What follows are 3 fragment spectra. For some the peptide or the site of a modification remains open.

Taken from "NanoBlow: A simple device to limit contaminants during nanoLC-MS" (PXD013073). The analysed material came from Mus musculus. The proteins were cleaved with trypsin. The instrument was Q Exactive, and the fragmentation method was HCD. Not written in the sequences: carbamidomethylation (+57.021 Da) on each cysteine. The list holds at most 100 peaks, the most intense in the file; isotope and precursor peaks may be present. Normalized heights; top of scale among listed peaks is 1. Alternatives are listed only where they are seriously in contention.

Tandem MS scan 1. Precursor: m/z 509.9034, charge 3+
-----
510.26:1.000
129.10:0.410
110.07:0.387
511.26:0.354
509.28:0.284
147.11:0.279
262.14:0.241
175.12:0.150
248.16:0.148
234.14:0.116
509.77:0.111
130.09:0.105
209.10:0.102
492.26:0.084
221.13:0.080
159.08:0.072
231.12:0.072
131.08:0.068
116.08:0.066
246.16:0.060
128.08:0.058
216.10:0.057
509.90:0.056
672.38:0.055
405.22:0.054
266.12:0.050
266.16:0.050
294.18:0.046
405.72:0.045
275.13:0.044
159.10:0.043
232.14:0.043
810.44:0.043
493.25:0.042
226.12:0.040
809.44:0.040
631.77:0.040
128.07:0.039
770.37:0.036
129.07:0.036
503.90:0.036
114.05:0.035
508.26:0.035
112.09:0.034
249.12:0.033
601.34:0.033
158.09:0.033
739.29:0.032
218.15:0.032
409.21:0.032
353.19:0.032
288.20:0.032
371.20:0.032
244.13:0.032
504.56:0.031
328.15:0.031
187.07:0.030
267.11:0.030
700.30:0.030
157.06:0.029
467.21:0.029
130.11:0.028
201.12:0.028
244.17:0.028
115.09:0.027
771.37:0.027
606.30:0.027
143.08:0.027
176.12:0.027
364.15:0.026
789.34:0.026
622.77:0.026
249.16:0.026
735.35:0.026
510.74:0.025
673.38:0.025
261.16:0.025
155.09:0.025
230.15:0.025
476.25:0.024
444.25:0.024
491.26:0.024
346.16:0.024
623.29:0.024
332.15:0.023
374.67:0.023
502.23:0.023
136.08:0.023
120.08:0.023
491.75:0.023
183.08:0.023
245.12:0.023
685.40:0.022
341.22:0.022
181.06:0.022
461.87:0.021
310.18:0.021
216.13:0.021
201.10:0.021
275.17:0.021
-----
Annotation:
110.07	H immonium
129.10	y1-H2O
130.09	y1-NH3
130.11	y1-H2O 13C
147.11	y1
216.13	y2-H2O
234.14	y2
266.16	b2
332.15	b5^2+
353.19	y3-H2O
371.20	y3
467.21	y11^3+
503.90	precursor-H2O^3+
508.26	y4
509.90	precursor^3+
622.77	y10-H2O^2+
623.29	y5
631.77	y10^2+
700.30	y11^2+
Call: KHH(ox)EDEIDHHSK
Confidence: moderate, 70%

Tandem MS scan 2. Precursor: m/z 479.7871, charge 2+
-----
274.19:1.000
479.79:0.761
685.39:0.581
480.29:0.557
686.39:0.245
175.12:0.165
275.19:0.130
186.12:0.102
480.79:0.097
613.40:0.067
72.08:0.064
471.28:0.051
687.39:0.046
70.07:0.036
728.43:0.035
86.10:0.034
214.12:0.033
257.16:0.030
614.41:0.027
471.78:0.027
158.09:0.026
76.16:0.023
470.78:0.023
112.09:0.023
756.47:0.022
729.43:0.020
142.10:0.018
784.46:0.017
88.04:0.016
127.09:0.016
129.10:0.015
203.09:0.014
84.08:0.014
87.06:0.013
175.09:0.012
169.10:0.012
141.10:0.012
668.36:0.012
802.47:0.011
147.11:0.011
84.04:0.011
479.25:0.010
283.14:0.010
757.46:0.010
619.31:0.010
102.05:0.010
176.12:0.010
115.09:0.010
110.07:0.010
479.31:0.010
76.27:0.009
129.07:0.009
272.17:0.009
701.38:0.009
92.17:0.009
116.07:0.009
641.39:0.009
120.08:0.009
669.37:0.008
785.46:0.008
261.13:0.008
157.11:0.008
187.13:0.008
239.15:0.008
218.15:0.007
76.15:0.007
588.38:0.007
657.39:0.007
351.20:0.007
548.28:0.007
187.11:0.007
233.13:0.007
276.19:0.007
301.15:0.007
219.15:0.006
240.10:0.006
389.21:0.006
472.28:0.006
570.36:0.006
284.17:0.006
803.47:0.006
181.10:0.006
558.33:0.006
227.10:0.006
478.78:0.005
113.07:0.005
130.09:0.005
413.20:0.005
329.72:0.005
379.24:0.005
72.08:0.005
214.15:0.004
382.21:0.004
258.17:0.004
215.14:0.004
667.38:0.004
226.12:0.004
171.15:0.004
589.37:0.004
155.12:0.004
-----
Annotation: no assignments
Call: unidentified

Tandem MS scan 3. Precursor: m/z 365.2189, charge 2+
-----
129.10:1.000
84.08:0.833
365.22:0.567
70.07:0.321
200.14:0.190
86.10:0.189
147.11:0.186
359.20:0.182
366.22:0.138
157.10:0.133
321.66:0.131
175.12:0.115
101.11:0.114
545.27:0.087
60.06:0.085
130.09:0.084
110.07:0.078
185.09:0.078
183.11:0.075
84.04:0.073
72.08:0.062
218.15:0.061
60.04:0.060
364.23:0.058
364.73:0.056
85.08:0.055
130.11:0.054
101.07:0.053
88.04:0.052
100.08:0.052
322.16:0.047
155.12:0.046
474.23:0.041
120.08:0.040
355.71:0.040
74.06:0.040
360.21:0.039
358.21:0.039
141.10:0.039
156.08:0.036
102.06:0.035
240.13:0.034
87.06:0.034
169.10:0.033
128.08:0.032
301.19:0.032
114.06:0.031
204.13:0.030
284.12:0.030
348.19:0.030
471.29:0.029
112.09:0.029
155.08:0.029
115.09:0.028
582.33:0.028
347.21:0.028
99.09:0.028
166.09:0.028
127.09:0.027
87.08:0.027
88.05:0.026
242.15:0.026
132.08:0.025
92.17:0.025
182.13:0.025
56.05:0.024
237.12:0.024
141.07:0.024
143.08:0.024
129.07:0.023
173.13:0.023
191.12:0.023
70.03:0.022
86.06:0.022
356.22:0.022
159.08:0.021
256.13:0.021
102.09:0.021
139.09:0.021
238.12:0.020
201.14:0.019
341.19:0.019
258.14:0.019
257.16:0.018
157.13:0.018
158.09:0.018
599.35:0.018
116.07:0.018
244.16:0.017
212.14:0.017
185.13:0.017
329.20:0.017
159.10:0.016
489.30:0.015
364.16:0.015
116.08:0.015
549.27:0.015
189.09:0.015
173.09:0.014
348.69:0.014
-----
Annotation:
70.07	P immonium
72.08	V immonium
74.06	T immonium
84.08	K-NH3 immonium
85.08	K-NH3 immonium 13C
86.10	L/I immonium
87.06	N immonium
101.11	K immonium
129.10	y1-H2O
130.09	y1-NH3
130.11	y1-H2O 13C
147.11	y1
173.13	a2
183.11	b2-H2O
240.13	b3-H2O
244.16	y2
258.14	b3
355.71	precursor-H2O^2+
356.22	precursor-H2O^2+ 13C
358.21	y3
471.29	y4
582.33	b6
Call: VTGLNPK isolated at M+1
Confidence: low, 55%